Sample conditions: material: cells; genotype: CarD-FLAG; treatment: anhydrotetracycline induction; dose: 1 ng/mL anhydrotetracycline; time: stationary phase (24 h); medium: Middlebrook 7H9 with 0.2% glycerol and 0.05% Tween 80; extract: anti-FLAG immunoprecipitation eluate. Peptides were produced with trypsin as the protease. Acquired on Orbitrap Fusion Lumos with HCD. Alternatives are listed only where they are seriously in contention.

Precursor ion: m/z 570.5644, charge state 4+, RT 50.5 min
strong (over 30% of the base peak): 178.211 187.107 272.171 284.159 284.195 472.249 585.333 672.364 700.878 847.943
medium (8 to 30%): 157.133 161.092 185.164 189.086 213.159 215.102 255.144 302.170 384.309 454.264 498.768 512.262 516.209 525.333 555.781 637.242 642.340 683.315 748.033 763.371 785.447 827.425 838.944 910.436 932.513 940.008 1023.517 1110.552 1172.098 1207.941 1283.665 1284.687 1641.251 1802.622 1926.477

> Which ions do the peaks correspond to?
| m/z | ion |
|---|---|
| 472.249 | y4 |
| 672.364 | y6 |
| 272.171 | y2 |
| 284.159 | b3-H2O |
| 187.107 | internal DV-CO |
| 585.333 | y5 |
| 284.195 | internal IVA |
| 185.164 | internal IV-CO |
| 785.447 | y7 |
| 940.008 | b18++ |
| 213.159 | internal IV |
| 215.102 | internal DV |
| 161.092 | a2 |
| 189.086 | b2 |
| 838.944 | b16-H2O++ |
| 255.144 | y2-NH3 |
| 302.170 | b3 |
| 932.513 | y8 |
| 642.340 | y11++ |
| 454.264 | b5-H2O |
| 1283.665 | y11 |

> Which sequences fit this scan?
STIVAIPDAKHDVFLSLAEPR
Match probability: 0.99

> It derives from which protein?
Serine aminopeptidase S33 domain-containing protein (MSMEI_2550, I7FJU5), residues 336 to 356; the same sequence is also encoded elsewhere (other genes: 1).